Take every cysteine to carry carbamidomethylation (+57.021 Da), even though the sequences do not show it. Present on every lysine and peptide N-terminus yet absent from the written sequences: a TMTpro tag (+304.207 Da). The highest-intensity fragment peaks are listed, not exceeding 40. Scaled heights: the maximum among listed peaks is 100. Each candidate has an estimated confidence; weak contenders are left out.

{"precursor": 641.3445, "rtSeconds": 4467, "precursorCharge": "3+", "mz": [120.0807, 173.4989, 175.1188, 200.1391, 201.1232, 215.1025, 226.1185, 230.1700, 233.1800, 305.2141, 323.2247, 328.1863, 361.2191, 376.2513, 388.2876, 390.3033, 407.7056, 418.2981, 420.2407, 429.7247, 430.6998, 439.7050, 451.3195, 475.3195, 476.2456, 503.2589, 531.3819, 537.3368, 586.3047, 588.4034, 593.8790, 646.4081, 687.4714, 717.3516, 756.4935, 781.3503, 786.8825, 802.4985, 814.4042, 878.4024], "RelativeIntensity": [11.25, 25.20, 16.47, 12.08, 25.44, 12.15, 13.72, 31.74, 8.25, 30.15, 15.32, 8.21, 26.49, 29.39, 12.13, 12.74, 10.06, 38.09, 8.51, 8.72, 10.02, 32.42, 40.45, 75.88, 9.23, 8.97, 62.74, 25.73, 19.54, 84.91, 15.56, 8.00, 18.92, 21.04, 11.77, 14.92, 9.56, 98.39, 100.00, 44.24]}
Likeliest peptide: AVLVDLEPGTM(ox)DSVR
ID confidence: 0.99
Formula: C76[13C]7H141N19[15N]2O28S
Mass error: -1.8 ppm
Bonds covered: 10 of 14
Peak annotations:
  814.4042 y8-CH4SO+
  802.4985 b5+
  588.4034 b3+
  475.3195 b2+
  878.4024 y8+
  439.7050 y8++
  305.2141 cleaved tag
  376.2513 b1+
  361.2191 y3+
  717.3516 y7-CH4SO+
  687.4714 b4+
  175.1188 y1+
  781.3503 y7+
  215.1025 int(VD)
  407.7056 y8-CH4SO++
  430.6998 y8-H2O++
  476.2456 y4+
  328.1863 int(LVD)

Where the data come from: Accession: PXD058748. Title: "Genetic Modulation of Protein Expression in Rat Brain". The origin of the sample is Rattus norvegicus. The sample was digested using trypsin. Instrument = Orbitrap Fusion; fragmentation = HCD.